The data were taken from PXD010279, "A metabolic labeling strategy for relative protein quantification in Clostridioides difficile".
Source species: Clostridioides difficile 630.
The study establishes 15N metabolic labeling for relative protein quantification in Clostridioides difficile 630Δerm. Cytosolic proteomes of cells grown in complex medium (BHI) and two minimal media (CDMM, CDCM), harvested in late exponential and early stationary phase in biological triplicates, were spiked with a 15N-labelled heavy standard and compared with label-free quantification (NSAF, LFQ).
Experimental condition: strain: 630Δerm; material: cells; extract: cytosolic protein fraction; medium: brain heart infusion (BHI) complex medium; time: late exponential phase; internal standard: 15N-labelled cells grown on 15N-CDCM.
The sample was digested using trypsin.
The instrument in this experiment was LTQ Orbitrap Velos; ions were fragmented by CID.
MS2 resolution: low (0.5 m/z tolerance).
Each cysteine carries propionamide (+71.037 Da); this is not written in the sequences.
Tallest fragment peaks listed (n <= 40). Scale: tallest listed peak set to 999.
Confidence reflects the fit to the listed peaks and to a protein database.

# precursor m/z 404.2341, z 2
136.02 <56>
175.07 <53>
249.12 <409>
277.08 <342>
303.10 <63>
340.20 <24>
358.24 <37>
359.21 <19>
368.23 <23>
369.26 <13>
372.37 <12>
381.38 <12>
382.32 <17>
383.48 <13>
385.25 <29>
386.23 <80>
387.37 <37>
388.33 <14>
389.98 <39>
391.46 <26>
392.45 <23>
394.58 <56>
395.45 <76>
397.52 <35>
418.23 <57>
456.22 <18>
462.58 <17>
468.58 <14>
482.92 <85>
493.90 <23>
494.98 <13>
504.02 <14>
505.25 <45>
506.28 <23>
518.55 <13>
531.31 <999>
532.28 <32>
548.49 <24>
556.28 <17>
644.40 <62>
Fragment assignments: y3 +VGK = 303.10, y4 +D = 418.23, y5 +L = 531.31, y6 +L = 644.40, b2 +YL = 277.08, b4 +LD = 505.25, a2 = 249.12, y5 M+1 = 532.28
Proposed sequence: YLLDVGK 0.95
Modifications: none
Molecular formula: C38H62N8O11
Calculated monoisotopic mass: 806.4538 Da
Error: -0.2 ppm
Intensity explained: 68%
Cleavages seen: 4 of 6
Protein match: Cyclomaltodextrinase (Maltogenic alpha-amylase) (Cyclomaltodextrin dextrin-hydrolase (Decyclizing)) (CD630_21900, Q185X6)
Taxon: Clostridioides difficile
Order not fixed by the main ion series: V5-K7